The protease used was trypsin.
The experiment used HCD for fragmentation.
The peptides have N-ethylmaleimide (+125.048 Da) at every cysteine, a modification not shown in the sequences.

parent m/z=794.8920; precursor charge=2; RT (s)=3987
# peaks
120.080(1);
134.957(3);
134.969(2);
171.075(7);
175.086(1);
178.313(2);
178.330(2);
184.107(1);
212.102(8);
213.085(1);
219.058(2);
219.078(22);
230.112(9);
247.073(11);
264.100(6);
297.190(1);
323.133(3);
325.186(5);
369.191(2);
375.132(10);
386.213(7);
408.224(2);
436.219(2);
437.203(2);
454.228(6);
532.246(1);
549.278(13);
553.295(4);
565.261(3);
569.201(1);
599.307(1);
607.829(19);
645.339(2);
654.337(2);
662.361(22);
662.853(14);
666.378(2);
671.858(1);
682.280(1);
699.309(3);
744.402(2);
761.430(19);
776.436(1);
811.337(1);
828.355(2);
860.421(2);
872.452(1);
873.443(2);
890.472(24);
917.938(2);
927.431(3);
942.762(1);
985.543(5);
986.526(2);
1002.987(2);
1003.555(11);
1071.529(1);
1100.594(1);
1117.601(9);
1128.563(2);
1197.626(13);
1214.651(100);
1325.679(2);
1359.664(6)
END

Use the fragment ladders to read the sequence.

Since the precursor at m/z 794.8920 has charge 2+, its neutral mass is 1587.769 Da.

Stepping through the y ions from the C-terminus, beginning from water plus a proton (19.018):
y2 230.112: +211.094 = a gap (could be N + P, in either order)
y3 386.213: +156.101 = R
y4 549.278: +163.065 = Y
y5 662.361: +113.083 = L/I
y6 761.430: +99.069 = V
y7 890.472: +129.042 = E
y8 1003.555: +113.083 = L/I
y9 1117.601: +114.046 = N
y10 1214.651: +97.050 = P
Subtract the last y ion from the whole peptide (MH+): 374.13 = a stretch of undetermined residues

b-ion ladder, read starting at the N-terminus, from a single proton (1.007):
b2 247.073: +246.066 = a gap (could be D + M, in either order)
b3 375.132: +128.059 = Q
b(n) 699.309: +324.177 = a stretch of undetermined residues
b(n) 828.355: +129.046 = E
b(n) 927.431: +99.076 = V
b(n) 1359.664: +432.233 = a stretch of undetermined residues
Beyond the last b ion, up to the whole peptide (MH+, less water): 211.10 = a gap (could be N + P, in either order)

Together the steps give [gap 246.066]QPNLEVLYR[gap 211.094], with each open stretch written as its mass. Each L may be isoleucine.

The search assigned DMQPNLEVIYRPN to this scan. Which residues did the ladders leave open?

- DM: calculated 246.067, observed 246.066
- PN: calculated 211.096, observed 211.094
Whole peptide: calculated 1587.772 Da, measured 1587.769.

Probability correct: 99%
Annotated peaks:
y2: 230.112
y3: 386.213
y4: 549.278
y5: 662.361
y6: 761.430
y7: 890.472
y8: 1003.555
y9: 1117.601
y10: 1214.651
y10++: 607.829
y11++: 671.858
b2: 247.073
b3: 375.132
b6: 699.309
b7: 828.355
b8: 927.431
b11: 1359.664
y2-H2O: 212.102
y2-NH3: 213.085
y3-NH3: 369.191
y4-NH3: 532.246
y5-NH3: 645.339
y6-NH3: 744.402
y7-H2O: 872.452
y7-NH3: 873.443
y8-H2O: 985.543
y8-NH3: 986.526
y10-NH3: 1197.626
y11-NH3: 1325.679
y11-H2O++: 662.853
b5-NH3: 569.201
b6-NH3: 682.280
a2: 219.078
int. PNL: 325.186
int. PNLE: 454.228
int. PNLEV: 553.295
int. PNLEVI: 666.378